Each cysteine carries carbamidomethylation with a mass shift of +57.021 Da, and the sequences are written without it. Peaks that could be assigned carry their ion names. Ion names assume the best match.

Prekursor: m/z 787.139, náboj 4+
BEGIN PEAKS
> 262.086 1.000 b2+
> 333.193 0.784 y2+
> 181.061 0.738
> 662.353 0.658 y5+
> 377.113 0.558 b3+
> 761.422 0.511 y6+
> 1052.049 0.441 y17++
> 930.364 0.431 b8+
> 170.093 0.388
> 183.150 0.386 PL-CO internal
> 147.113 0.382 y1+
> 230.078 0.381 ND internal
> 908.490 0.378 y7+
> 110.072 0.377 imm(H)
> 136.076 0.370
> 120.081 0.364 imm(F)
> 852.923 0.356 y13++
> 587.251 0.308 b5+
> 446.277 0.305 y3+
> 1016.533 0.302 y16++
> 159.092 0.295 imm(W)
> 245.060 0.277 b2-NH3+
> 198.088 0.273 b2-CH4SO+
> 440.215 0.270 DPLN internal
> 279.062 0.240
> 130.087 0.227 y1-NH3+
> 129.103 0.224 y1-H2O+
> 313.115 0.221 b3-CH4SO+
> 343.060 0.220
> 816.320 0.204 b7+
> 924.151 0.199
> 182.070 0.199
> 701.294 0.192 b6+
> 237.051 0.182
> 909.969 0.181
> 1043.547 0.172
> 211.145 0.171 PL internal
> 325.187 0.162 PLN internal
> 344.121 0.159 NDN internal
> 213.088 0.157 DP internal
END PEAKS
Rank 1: NM[+15.9949]DPLNDNIATLLHQSSDK[+114.0429]FVSELWK, 99%
Modifications: oxidation on M2 and a diglycine remnant of ubiquitin on K19 | Chemical formula: C137H213N37O46S | Calculated monoisotopic mass: 3144.5186 Da | Share of listed intensity explained: 79% | Taxon: Homo sapiens | Neutral mass: 3144.527 Da

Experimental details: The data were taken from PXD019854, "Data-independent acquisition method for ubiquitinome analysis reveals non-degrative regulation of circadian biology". Sample species: Homo sapiens. Recorded for this sample: strain: U2OS; material: cells; treatment: MG132 (proteasome inhibitor); dose: 10 µM; time: 4 h; medium: DMEM with 10% fetal bovine serum; extract: diGly (K-ε-GG) antibody enrichment; fraction: pool P1. Peptides were generated by digestion with trypsin. The instrument was Q Exactive, and the fragmentation method was HCD.